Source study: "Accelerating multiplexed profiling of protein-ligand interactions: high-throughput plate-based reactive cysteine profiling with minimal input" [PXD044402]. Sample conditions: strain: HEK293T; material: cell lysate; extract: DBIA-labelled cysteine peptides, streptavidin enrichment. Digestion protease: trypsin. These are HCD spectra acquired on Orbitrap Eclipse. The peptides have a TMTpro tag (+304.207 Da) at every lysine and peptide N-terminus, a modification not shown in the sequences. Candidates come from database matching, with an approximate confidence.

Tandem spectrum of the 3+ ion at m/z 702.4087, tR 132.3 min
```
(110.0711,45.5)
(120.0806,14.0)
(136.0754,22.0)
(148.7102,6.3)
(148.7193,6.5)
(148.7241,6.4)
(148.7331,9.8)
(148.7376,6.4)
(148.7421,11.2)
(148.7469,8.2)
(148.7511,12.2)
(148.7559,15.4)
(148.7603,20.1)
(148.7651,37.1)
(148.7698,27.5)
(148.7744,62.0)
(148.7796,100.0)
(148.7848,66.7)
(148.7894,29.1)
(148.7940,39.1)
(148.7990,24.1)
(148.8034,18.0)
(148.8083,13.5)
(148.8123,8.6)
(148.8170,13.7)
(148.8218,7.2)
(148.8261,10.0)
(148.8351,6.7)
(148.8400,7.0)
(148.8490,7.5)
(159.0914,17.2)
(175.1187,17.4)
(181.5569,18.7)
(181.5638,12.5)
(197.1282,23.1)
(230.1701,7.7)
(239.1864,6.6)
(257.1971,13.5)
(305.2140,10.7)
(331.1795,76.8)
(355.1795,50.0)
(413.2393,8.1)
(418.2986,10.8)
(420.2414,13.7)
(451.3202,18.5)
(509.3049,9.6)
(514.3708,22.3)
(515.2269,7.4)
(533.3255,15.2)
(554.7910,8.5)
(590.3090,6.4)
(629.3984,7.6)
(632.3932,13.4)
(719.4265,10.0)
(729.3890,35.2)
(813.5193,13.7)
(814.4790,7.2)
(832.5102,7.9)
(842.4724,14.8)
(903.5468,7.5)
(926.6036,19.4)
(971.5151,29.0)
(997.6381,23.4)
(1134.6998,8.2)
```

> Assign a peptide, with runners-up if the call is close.
GFYGIEHALALDILIR [0.99]

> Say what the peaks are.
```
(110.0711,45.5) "H immonium"
(120.0806,14.0) "F immonium"
(136.0754,22.0) "Y immonium"
(148.7102,6.3) "?"
(148.7193,6.5) "?"
(148.7241,6.4) "?"
(148.7331,9.8) "?"
(148.7376,6.4) "?"
(148.7421,11.2) "?"
(148.7469,8.2) "?"
(148.7511,12.2) "?"
(148.7559,15.4) "?"
(148.7603,20.1) "?"
(148.7651,37.1) "?"
(148.7698,27.5) "?"
(148.7744,62.0) "?"
(148.7796,100.0) "?"
(148.7848,66.7) "?"
(148.7894,29.1) "?"
(148.7940,39.1) "?"
(148.7990,24.1) "?"
(148.8034,18.0) "?"
(148.8083,13.5) "?"
(148.8123,8.6) "?"
(148.8170,13.7) "?"
(148.8218,7.2) "?"
(148.8261,10.0) "?"
(148.8351,6.7) "?"
(148.8400,7.0) "?"
(148.8490,7.5) "?"
(159.0914,17.2) "?"
(175.1187,17.4) "y1"
(181.5569,18.7) "?"
(181.5638,12.5) "?"
(197.1282,23.1) "?"
(230.1701,7.7) "?"
(239.1864,6.6) "?"
(257.1971,13.5) "?"
(305.2140,10.7) "tag ion"
(331.1795,76.8) "?"
(355.1795,50.0) "?"
(413.2393,8.1) "int(LALD)"
(418.2986,10.8) "?"
(420.2414,13.7) "?"
(451.3202,18.5) "?"
(509.3049,9.6) "b2"
(514.3708,22.3) "y4"
(515.2269,7.4) "?"
(533.3255,15.2) "?"
(554.7910,8.5) "b7²⁺"
(590.3090,6.4) "b8²⁺"
(629.3984,7.6) "y5"
(632.3932,13.4) "?"
(719.4265,10.0) "?"
(729.3890,35.2) "b4"
(813.5193,13.7) "y7"
(814.4790,7.2) "a5"
(832.5102,7.9) "?"
(842.4724,14.8) "b5"
(903.5468,7.5) "?"
(926.6036,19.4) "y8"
(971.5151,29.0) "b6"
(997.6381,23.4) "y9"
(1134.6998,8.2) "y10"
```